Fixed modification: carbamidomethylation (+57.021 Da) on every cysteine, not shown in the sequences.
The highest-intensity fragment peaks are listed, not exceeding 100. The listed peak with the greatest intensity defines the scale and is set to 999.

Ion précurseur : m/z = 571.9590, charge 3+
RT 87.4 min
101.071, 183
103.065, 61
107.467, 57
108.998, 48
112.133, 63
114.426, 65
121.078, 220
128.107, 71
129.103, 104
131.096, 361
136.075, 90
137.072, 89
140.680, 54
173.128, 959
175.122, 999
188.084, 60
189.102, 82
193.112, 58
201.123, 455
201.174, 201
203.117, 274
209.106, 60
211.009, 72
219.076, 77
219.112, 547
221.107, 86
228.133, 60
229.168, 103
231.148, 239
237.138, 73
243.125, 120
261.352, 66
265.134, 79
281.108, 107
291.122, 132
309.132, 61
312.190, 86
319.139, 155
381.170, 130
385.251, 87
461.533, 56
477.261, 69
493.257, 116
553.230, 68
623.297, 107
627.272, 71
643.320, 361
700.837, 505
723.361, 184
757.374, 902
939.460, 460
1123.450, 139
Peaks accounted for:
175.122: y1 +R
385.251: y3 +PI
477.261: y8^2+
643.320: y11^2+ +CAT
700.837: y12^2+ +D
757.374: y13^2+ +I
201.123: b2 +TV
723.361: y6-NH3
173.128: a2
Leading candidate: TVIDCATGRPEEPIR
Certainty: probable
Next best: none
Modified residues: only the fixed ones
Formula: C71H120N22O25S
Theoretical neutral mass: 1712.8516 Da
Share of listed intensity explained: 46%
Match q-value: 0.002
Taxon: Physcomitrium patens
Termini: one end was not made by the enzyme

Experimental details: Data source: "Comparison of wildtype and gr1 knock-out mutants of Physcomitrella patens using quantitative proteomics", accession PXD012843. Organism: Physcomitrium patens. Experimental condition: material: protonema; treatment: low light; mixed genotypes: wild type background (plastid roGFP2 sensor line) and gr1 knockout. Protein digestion was performed with trypsin. Recorded with HCD fragmentation (instrument: Q Exactive).